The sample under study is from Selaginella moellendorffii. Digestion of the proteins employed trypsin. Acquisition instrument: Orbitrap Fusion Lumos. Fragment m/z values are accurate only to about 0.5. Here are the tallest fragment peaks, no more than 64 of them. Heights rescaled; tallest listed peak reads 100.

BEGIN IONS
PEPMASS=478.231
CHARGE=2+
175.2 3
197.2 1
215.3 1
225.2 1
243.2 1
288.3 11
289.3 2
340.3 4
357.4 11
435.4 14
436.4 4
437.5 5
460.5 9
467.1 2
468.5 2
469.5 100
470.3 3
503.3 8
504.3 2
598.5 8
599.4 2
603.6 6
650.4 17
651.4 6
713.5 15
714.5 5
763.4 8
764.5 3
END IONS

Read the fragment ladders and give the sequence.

In neutral form, the 2+ precursor at m/z 478.231 has a mass of 954.447 Da.

y series | from C-terminus | start H2O + H+ (19.018):
y1 175.2: +156.2 = R
y2 288.3: +113.1 = L/I
y3 435.4: +147.1 = possibly F, or M(+15.99)
y4 598.5: +163.1 = Y
y5 713.5: +115.0 = D
What remains between the final y ion and the whole peptide (MH+)? 242.0 = a gap, perhaps E + L/I, or K/Q + N

These steps get as far as {242.0}DY{147.1}LR, leaving the gaps open. L stands for leucine or isoleucine, which have the same mass.

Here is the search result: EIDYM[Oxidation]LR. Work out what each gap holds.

The gap of 242.0 is EI, calculated 242.127.
The gap of 147.1 is M[Oxidation], calculated 147.035.
Peptide mass: 954.448 Da (calculated).

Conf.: 99%
Peak identities:
- 175.2: y1 +R
- 288.3: y2 +L
- 435.4: y3 +M[Oxidation]
- 598.5: y4 +Y
- 713.5: y5 +D
- 357.4: y5++
- 225.2: b2-H2O
- 340.3: b3-H2O
- 503.3: b4-H2O
- 650.4: b5-H2O
- 763.4: b6-H2O
- 215.3: a2
- 469.5: prec-H2O++
- 436.4: y3 iso1
- 599.4: y4 iso1
- 651.4: b5-H2O iso1
- 714.5: y5 iso1